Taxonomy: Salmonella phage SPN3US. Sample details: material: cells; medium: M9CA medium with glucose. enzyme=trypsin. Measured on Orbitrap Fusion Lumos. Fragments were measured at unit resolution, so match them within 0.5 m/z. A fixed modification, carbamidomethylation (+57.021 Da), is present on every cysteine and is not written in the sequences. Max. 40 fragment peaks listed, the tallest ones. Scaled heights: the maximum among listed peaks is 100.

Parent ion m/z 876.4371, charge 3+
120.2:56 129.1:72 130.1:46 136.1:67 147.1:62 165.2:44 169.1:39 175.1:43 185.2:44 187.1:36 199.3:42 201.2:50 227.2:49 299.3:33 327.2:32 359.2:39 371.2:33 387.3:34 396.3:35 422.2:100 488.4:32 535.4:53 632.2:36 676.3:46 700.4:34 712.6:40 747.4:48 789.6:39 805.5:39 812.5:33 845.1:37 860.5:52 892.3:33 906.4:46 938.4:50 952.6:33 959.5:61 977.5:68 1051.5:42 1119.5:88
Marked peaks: nothing assigned
Possible peptides: none found
Neutral mass: 2626.289 Da